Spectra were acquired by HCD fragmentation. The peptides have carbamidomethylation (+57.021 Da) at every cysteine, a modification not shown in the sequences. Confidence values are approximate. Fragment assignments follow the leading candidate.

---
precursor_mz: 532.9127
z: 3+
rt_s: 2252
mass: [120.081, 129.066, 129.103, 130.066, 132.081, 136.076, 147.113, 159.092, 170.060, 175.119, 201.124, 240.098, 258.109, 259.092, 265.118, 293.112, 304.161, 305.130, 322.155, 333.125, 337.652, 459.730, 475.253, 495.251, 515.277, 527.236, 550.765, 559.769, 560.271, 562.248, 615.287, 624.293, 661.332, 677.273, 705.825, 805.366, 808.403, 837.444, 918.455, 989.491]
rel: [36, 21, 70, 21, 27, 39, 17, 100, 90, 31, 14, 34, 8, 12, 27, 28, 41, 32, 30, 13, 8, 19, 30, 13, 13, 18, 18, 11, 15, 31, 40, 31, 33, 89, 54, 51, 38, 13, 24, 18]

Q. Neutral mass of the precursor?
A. From (m/z − 1.00728) × 3 we get 1595.716 Da.

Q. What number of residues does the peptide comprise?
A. Peptide length = 12 residues.

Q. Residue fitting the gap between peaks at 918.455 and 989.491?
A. The peaks are 71.036 apart, matching alanine (A) with residue mass 71.037.

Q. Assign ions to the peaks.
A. 175.119: y1 +R; 304.161: y2 +E; 562.248: y4 +EE; 677.273: y5 +D; 805.366: y6 +K; 918.455: y7 +L; 459.730: y7^2; 989.491: y8 +A; 495.251: y8^2; 559.769: y9^2 +E; 624.293: y10^2 +E; 705.825: y11^2 +Y; 550.765: y9-18^2; 615.287: y10-18^2; 322.155: a2; 527.236: p-17^3; 259.092: int. EE; 265.118: int. YE-28; 293.112: int. YE; 136.076: imm. Y; 159.092: imm. W; 560.271: y9^2 iso1

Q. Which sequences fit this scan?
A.
1. WYEEALKDEEER 0.99

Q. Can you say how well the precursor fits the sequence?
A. Error in ppm: +3.7 (calculated m/z 532.9107).